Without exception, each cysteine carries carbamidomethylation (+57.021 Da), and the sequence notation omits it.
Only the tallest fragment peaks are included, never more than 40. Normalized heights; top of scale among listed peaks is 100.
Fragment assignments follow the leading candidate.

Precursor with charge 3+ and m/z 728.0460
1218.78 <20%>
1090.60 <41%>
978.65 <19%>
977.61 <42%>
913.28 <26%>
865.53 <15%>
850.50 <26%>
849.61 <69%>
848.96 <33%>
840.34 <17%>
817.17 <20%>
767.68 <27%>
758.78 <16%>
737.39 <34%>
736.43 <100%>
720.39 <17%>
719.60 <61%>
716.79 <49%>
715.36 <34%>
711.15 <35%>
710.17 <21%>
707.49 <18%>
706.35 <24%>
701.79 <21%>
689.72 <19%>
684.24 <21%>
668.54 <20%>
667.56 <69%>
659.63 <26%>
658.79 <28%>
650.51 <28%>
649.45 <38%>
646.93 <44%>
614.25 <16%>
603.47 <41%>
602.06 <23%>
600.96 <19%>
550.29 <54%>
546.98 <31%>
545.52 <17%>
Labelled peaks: 550.29 (y5), 649.45 (y6 +V), 736.43 (y7 +S), 849.61 (y8 +I), 977.61 (y9 +Q), 1090.60 (y10 +L), 1218.78 (y11 +Q), 848.96 (y15²⁺), 913.28 (y16²⁺ +K), 646.93 (y17³⁺ +L), 614.25 (b5), 865.53 (b7 +NH), 546.98 (b9²⁺ +VQ), 603.47 (b10²⁺ +L), 667.56 (b11²⁺ +Q), 767.68 (b13²⁺ +IS), 817.17 (b14²⁺ +V), 600.96 (y11-H2O²⁺), 737.39 (y7+i), 850.50 (y8+i), 978.65 (y9+i)
ID: DELKQNHVQLQISVSNSSR (firm)
Formula: C90H152N30O33
Theoretical neutral mass: 2181.1138 Da
Precursor error: +1.1 ppm
Bonds covered: 12 of 18
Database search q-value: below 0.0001
Source protein: Haloacid dehalogenase-like hydrolase (NWMN_2054, A0A0H3K9Q4)
Precursor neutral mass: 2181.116 Da
Stretches of unproven order: D1-E2, N6-H7, S15-R19

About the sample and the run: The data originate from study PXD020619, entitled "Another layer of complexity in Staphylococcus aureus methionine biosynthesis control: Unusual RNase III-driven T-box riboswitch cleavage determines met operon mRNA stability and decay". The sample was prepared from Staphylococcus aureus subsp. aureus str. Newman. Conditions of this sample: strain: Newman; material: cells; medium: chemically defined medium without methionine; treatment: methionine addition after methionine deprivation; dose: 10 mM methionine; time: 240 min after methionine addition; method: Orbitrap Elite, label-free. Peptides were generated by digestion with trypsin. Fragmented using CID. Fragment masses are of low resolution, good to about 0.5 m/z.